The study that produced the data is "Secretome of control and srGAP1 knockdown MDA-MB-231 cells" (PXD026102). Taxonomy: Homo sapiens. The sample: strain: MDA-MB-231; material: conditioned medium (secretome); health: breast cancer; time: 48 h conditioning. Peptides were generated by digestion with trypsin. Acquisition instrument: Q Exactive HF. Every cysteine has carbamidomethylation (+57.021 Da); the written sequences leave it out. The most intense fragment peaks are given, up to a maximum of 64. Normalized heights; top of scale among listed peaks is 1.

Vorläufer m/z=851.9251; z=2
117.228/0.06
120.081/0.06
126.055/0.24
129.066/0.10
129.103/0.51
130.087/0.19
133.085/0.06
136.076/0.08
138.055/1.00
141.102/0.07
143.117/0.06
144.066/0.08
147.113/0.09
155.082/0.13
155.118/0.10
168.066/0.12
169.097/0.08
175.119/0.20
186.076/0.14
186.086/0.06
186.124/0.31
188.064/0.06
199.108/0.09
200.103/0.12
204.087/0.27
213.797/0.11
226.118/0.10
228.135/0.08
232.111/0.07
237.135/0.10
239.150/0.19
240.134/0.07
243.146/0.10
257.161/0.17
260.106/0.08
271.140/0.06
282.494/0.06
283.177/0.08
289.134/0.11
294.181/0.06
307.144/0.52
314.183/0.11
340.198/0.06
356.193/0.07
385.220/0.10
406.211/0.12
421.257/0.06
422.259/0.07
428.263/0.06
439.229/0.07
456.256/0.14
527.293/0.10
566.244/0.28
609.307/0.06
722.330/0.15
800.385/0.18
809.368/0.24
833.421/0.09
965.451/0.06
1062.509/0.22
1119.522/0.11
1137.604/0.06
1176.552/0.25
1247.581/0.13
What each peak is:
* 147.11 = y1 +K
* 307.14 = y2 +C
* 406.21 = y3 +V
* 566.24 = y4 +C
* 722.33 = y6 +GV
* 809.37 = y7 +S
* 965.45 = y9 +GV
* 1062.51 = y10 +P
* 1119.52 = y11 +G
* 1176.55 = y12 +G
* 1247.58 = y13 +A
* 186.12 = b2 +GK
* 257.16 = b3 +A
* 314.18 = b4 +G
* 385.22 = b5 +A
* 456.26 = b6 +A
* 527.29 = b7 +A
* 1137.60 = b15
* 129.10 = y1-H2O
* 130.09 = y1-NH3
* 289.13 = y2-H2O
* 169.10 = b2-NH3
* 239.15 = b3-H2O
* 240.13 = b3-NH3
* 439.23 = b6-NH3
* 428.26 = a6
* 129.07 = internal-AG
* 155.08 = internal-GP
* 186.09 = internal-AGG
* 200.10 = internal-AGA
* 232.11 = internal-VC-CO
* 260.11 = internal-VC
* 271.14 = internal-AGAA
Matches: {"GKAGAAAGGPGVSGVCVCK": "high"}
Calculated monoisotopic mass: 1701.8291 Da; Mass error: +3.9 ppm; Explained intensity: 56%; Bonds covered: 15 of 18; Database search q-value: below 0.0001; Protein match: Insulin-like growth factor-binding protein 7 (IGFBP7, Q16270); Position in protein: 96-114; Taxon: Homo sapiens; Stretches of unproven order: G1-K2, G11-V12, G14-V15